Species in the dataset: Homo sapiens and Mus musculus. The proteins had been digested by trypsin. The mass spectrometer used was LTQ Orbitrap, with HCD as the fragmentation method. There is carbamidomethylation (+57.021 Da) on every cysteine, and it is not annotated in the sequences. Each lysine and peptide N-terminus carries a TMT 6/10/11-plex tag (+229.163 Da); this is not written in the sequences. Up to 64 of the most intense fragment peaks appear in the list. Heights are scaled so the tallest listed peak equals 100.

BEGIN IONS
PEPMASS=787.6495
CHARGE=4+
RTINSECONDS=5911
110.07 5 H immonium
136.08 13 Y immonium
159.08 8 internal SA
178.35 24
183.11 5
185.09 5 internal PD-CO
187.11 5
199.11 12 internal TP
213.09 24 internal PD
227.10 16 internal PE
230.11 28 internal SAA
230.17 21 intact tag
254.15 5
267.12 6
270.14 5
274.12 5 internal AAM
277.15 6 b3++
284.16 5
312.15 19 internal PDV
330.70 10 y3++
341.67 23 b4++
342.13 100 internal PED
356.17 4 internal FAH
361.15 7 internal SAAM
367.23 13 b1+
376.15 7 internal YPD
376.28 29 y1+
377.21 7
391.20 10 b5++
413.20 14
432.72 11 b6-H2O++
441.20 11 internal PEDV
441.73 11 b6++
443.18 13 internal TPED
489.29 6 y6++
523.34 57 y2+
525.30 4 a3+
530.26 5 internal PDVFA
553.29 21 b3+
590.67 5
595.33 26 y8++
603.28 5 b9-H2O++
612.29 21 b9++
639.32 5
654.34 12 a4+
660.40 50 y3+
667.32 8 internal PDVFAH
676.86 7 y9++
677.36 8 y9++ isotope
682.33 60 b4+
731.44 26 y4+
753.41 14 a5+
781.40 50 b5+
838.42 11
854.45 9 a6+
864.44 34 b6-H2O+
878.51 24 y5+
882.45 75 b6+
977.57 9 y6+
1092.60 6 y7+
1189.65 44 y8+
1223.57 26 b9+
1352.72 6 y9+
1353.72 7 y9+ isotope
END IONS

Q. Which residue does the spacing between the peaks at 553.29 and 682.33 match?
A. Here the gap is 129.04, a match for glutamate (E) with its residue mass of 129.04.

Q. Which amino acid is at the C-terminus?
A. It is lysine (K).

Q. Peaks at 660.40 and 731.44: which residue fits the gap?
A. The peaks are 71.04 apart, matching alanine (A) with residue mass 71.04.

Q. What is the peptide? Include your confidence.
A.
* HGEEVTPEDVLSAAMYPDVFAHFK, firm, 99%